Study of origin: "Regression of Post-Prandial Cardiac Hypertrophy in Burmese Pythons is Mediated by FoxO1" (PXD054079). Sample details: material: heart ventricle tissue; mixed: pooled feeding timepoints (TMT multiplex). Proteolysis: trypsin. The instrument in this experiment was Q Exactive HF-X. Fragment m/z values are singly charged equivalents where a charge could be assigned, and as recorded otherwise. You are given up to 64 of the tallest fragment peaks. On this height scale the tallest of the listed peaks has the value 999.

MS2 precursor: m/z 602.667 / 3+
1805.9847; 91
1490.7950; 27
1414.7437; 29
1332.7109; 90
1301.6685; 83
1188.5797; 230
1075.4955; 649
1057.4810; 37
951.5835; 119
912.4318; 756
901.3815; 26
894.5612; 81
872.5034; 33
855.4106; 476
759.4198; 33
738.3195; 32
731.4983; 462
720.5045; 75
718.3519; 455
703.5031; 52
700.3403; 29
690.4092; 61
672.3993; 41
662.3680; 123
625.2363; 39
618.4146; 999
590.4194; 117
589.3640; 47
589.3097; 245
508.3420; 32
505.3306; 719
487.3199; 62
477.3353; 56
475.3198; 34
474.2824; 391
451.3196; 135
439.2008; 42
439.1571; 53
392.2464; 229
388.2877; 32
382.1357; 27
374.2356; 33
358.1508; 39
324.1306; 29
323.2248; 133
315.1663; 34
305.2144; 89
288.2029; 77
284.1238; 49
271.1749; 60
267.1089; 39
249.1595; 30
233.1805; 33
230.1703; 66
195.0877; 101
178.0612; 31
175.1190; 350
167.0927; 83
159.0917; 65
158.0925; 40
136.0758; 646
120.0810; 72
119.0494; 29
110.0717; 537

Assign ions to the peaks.
618.41 is b3, 912.43 is y7, 505.33 is b2, 1075.50 is y8, 136.08 is Y immonium, 110.07 is H immonium, 855.41 is y6, 731.50 is b4, 718.35 is y5, 474.28 is y3, 175.12 is y1, 589.31 is y4, 1188.58 is y9, 392.25 is b1, 951.58 is b6, 590.42 is a3, 195.09 is int(GH), 1805.98 is p, 1332.71 is b9, 305.21 is whole tag, 1301.67 is y10, 167.09 is int(GH-CO), 894.56 is b5, 288.20 is y2, 159.09 is W immonium, 487.32 is b2-H2O, 271.17 is y2-NH3, 477.34 is a2, 439.16 is int(GHED), 703.50 is a4, 158.09 is y1-NH3, 267.11 is int(HE), 358.15 is int(YGH), 1057.48 is y8-H2O, 700.34 is y5-H2O, 324.13 is int(GHE), 1414.74 is y11, 382.14 is int(HED)

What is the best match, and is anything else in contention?
(+304.21)-SLLLYGHEDWIR
Estimated probability: 99%

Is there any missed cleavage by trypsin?
There are none.